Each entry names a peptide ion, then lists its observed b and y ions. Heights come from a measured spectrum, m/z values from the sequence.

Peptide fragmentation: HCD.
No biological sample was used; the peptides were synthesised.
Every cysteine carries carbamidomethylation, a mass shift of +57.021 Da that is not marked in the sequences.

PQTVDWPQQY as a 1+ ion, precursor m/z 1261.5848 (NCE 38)
182.081 5 y1
226.119 100 b2
310.140 12 y2
327.166 39 b3
426.235 6 b4
438.198 2 y3
535.251 12 y4
541.262 28 b5
721.330 3 y5
727.341 2 b6

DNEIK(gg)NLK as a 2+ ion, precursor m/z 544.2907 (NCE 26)
147.113 24 y1
230.077 60 b2
260.197 12 y2
359.120 72 b3
365.235 3 y5²⁺
374.240 44 y3
429.756 8 y6²⁺
472.204 12 b4
486.777 19 y7²⁺
616.378 100 y4
714.342 6 b5
729.462 77 y5
828.385 4 b6
858.504 62 y6
941.469 9 b7
972.547 1 y7

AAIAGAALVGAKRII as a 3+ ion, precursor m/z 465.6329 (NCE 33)
132.102 2 y1
143.081 19 b2
256.166 23 b3
327.203 3 b4
329.224 4 y6²⁺
378.758 15 y7²⁺
384.224 22 b5
401.287 6 y3
435.300 14 y8²⁺
470.819 18 y9²⁺
506.337 9 y10²⁺
529.382 7 y4
534.848 61 y11²⁺
570.367 100 y12²⁺
600.419 10 y5
626.909 15 y13²⁺
657.441 85 y6
662.427 2 y14²⁺
756.509 52 y7
869.593 18 y8
940.630 8 y9
1011.667 1 y10
1068.689 4 y11
1139.726 2 y12

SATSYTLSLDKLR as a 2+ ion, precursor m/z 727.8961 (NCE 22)
159.076 12 b2
175.119 16 y1
260.124 12 b3
288.203 10 y2
347.156 8 b4
416.298 34 y3
473.290 6 y8²⁺
510.219 9 b5
531.325 14 y4
554.822 15 y9²⁺
598.338 38 y10²⁺
611.267 12 b6
644.409 17 y5
648.862 100 y11²⁺
684.380 9 y12²⁺
724.351 7 b7
731.441 74 y6
811.383 4 b8
844.525 39 y7
924.467 2 b9
945.573 66 y8
1039.494 9 b10
1108.636 20 y9
1167.589 2 b11
1195.668 18 y10
1296.716 5 y11

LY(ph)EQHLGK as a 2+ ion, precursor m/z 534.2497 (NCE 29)
147.113 51 y1
204.134 88 y2
317.218 41 y3
357.121 88 b2
454.277 33 y4
477.708 100 y7²⁺
486.164 15 b3
582.336 11 y5
614.222 7 b4
711.378 100 y6
751.281 77 b5
864.365 38 b6
921.387 9 b7
954.408 84 y7

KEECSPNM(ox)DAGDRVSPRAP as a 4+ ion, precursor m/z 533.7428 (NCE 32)
116.071 10 y1
187.108 3 y2
258.145 6 b2
274.113 2 b4²⁺
387.187 10 b3
391.735 14 y7²⁺
423.177 3 b7²⁺
429.875 3 y12³⁺
440.262 6 y4
449.249 3 y8²⁺
477.759 58 y9²⁺
496.694 8 b8²⁺
500.240 40 y14³⁺
513.278 100 y10²⁺
527.294 8 y5
529.251 7 y15³⁺
547.218 13 b4
570.791 97 y11²⁺
626.362 3 y6
634.250 45 b5
644.309 52 y12²⁺
649.288 3 b17³⁺
701.331 29 y13²⁺
749.857 12 y14²⁺
845.346 13 b7

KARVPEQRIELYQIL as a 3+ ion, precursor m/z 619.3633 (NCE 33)
132.102 26 y1
245.186 19 y2
356.240 3 b3
455.309 1 b4
483.286 4 b8²⁺
539.828 1 b9²⁺
604.349 22 b10²⁺
660.891 39 b11²⁺
681.404 4 b6
742.423 59 b12²⁺
750.925 22 y12²⁺
806.452 100 b13²⁺
862.994 7 b14²⁺

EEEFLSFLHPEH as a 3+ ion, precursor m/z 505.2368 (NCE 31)
156.077 34 y1
259.092 12 b2
260.119 9 y4²⁺
285.119 7 y2
316.661 10 y5²⁺
382.172 71 y3
388.135 4 b3
390.195 27 y6²⁺
433.711 100 y7²⁺
490.253 58 y8²⁺
519.231 27 y4
563.788 21 y9²⁺
628.309 4 y10²⁺
632.315 23 y5
779.383 17 y6
866.416 41 y7
979.500 8 y8

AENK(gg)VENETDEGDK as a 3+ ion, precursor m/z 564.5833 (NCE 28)
147.113 7 y1
201.087 57 b2
262.140 4 y2
279.138 4 b4²⁺
315.130 7 b3
319.161 24 y3
328.672 3 b5²⁺
332.643 8 y6²⁺
393.193 6 b6²⁺
448.204 21 y4
450.215 4 b7²⁺
454.186 7 y8²⁺
514.736 8 b8²⁺
557.268 29 b4
563.231 49 y5
565.260 7 b9²⁺
656.336 27 b5
664.278 100 y6
689.310 27 y11²⁺
746.332 67 y12²⁺
785.379 20 b6
793.321 44 y7
810.853 4 y13²⁺
899.422 7 b7
907.364 63 y8
1028.464 4 b8
1036.406 29 y9
1135.475 18 y10

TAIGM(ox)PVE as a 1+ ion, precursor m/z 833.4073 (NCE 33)
173.092 10 b2
247.129 9 y2
286.176 5 b3
343.198 29 b4
344.182 100 y3
490.233 15 b5
491.217 8 y4
548.238 2 y5
587.286 2 b6
661.323 2 y6
686.354 3 b7

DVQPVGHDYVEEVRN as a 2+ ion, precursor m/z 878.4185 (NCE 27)
215.103 12 b2
289.162 3 y2
343.161 17 b3
388.230 9 y3
440.214 4 b4
506.230 2 b9²⁺
517.273 4 y4
539.282 2 b5
580.770 3 y9²⁺
596.304 1 b6
609.281 7 y10²⁺
646.315 5 y5
658.815 2 y11²⁺
707.341 100 y12²⁺
733.363 3 b7
745.384 3 y6
771.371 9 y13²⁺
812.392 6 b14²⁺
820.905 9 y14²⁺
848.390 4 b8
908.447 8 y7
1011.453 2 b9
1023.474 8 y8
1110.521 2 b10
1160.533 6 y9
1217.555 14 y10
1239.564 2 b11
1316.623 2 y11
1368.607 2 b12
1413.676 10 y12

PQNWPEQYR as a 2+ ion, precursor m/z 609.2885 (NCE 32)
175.119 7 y1
226.119 45 b2
338.182 4 y2
340.162 32 b3
346.672 4 y5²⁺
466.241 10 y3
526.241 5 b4
595.283 6 y4
692.336 100 y5
878.416 32 y6
992.458 78 y7
1120.517 16 y8

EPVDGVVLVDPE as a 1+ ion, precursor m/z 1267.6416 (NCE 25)
245.113 9 y2
326.171 1 b3
360.140 5 y3
441.198 3 b4
572.293 5 y5
597.288 31 b6
671.361 8 y6
696.356 49 b7
809.440 65 b8
827.451 2 y8
908.509 90 b9
942.478 2 y9
1023.536 100 b10